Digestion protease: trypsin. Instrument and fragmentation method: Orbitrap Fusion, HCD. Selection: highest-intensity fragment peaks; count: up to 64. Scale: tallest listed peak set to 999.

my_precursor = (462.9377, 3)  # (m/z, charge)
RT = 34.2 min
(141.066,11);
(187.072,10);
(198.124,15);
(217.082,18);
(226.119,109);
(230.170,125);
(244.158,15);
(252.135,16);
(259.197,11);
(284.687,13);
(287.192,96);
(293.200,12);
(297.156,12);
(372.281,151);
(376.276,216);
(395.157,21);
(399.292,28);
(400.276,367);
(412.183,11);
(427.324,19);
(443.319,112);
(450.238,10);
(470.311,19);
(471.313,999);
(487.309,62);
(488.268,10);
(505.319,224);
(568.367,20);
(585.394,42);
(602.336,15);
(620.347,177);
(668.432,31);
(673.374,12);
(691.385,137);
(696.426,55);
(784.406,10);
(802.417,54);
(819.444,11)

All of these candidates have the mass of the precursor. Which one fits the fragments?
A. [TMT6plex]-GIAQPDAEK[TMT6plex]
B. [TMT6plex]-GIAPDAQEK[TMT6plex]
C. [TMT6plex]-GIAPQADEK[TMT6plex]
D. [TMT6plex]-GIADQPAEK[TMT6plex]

Answer: C
The matched b and y ions number 7 for A, 7 for B, 10 for C and 5 for D.

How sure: 99%
Identified fragments:
376.276,y1
505.319,y2
620.347,y3
691.385,y4
819.444,y5
287.192,b1
400.276,b2
471.313,b3
568.367,b4
696.426,b5
487.309,y2-18
244.158,y2-18^2
602.336,y3-18
673.374,y4-18
802.417,y5-17
450.238,y6-17^2
259.197,a1
372.281,a2
443.319,a3
668.432,a5
187.072,AD internal
198.124,PQ-28 internal
226.119,PQ internal
297.156,APQ internal
412.183,PQAD internal
230.170,intact tag